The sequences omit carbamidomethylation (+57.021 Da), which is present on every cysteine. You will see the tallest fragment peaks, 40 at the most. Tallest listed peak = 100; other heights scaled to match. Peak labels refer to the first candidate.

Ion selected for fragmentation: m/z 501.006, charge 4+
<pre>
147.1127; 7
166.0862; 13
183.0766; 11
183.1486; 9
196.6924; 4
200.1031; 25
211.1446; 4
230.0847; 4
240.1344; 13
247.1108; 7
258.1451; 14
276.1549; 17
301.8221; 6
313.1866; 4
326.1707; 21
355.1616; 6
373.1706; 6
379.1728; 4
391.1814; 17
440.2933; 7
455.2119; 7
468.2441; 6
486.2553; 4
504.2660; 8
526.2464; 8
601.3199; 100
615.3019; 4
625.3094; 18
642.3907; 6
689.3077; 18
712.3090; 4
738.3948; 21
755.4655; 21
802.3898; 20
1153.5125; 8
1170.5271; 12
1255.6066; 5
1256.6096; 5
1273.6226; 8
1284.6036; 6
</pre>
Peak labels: 147.1127 [y1 +K] | 276.1549 [y2 +E] | 391.1814 [y3 +D] | 504.2660 [y4 +I] | 601.3199 [y5 +P] | 258.1451 [b2 +EK] | 373.1706 [b3 +D] | 486.2553 [b4 +I] | 615.3019 [b5 +E] | 240.1344 [b2-H2O] | 355.1616 [b3-H2O] | 468.2441 [b4-H2O] | 712.3090 [b6-H2O] | 1170.5271 [b10-H2O] | 1284.6036 [b11-NH3] | 183.1486 [internal-PI-CO] | 211.1446 [internal-PI] | 326.1707 [internal-PID] | 455.2119 [internal-PIDE]
First choice: EKDIEDKENSLVPIDEK [near certain]
Mods: none | Share of listed intensity explained: 54% | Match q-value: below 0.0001 | Residues the ladder does not order: E1-K2, D6-V12
Apparently also in the isolation window: AQIYFGM(+15.99)R, charge 2, m/z 501.25; its peaks: 200.1031 [b2] | 313.1866 [b3] | 379.1728 [y3] | 526.2464 [y4] | 689.3077 [y5] | 802.3898 [y6]

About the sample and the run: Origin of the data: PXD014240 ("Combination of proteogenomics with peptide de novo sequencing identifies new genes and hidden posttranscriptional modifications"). The biological material was derived from Sordaria macrospora. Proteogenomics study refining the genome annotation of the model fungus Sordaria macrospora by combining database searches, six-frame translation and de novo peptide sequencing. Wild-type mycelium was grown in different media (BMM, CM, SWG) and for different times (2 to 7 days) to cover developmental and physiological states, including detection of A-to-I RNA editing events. Sample details: strain: R19027 (wild type); genotype: wild type; genome: PRJNA391581; material: mycelium; time: 7 days; medium: BMM liquid medium; method: trypsin digestion, pH 8. Proteins were proteolysed with trypsin.